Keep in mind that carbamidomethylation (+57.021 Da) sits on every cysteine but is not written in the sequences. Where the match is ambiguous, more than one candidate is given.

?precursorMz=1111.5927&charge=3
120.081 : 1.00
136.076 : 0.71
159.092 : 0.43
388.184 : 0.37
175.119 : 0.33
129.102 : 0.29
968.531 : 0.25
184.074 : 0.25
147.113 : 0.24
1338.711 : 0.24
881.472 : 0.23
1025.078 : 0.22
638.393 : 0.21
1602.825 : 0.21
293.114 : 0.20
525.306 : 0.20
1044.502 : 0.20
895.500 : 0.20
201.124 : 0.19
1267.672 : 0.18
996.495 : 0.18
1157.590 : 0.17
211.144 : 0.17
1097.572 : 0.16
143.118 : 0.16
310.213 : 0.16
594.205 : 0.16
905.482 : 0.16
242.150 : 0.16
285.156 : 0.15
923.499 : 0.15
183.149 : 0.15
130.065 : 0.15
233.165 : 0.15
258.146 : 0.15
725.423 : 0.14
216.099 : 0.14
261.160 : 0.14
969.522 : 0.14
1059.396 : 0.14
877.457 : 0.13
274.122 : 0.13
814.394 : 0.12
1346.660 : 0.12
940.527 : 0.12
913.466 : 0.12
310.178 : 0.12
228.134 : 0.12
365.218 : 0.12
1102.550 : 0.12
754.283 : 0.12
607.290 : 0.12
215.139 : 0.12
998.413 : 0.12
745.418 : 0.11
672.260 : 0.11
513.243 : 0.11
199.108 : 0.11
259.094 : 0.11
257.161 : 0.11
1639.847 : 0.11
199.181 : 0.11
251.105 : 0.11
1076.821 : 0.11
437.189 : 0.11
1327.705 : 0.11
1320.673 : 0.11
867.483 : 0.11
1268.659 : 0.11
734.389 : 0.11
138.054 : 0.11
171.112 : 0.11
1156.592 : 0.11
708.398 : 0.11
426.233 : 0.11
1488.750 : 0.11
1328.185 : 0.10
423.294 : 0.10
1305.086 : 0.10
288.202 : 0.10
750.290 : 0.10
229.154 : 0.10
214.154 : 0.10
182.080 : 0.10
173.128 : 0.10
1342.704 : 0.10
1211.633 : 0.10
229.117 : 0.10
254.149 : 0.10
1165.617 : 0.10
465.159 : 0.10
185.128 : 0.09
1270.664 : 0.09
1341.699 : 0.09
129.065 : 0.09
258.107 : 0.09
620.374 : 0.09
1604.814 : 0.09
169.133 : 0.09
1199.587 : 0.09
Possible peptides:
  FSLLHQWTWFLGTLGGFALLMVFLEDYK (90%)
Chemical formula: C165H234N34O38S | Cleavages seen: 12 of 27 | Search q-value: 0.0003 | Protein match: NADH dehydrogenase [ubiquinone] 1 beta subcomplex subunit 8, mitochondrial (A0A8R1WL16) | Protein positions: 139-166 | Observed mass: 3331.756 Da | Residues the ladder does not order: F1-W9, L11-L14, F23-D26
Identified fragments:
- F immonium, 120.081
- Y immonium, 136.076
- W immonium, 159.092
- y1-H2O, 129.102
- y1, 147.113
- y14, 1602.825
- y8, 1044.502
- b17²⁺, 996.495
- y9, 1157.590
- y6, 814.394
- b10, 1346.660
- y7, 913.466
- y2, 310.178
- int LGG, 228.134
- y12, 1488.750
- y11 M+1, 1342.704
- y10, 1270.664
- y11, 1341.699
- b9, 1199.587

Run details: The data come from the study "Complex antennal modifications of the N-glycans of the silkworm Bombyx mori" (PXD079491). Material from Bombyx mori was analysed. Sample conditions: extract: HILIC glycopeptide enrichment, trypsin in-solution digest. Proteolytic enzyme: trypsin. Peptides were fragmented with HCD and the spectra were recorded on Q Exactive HF.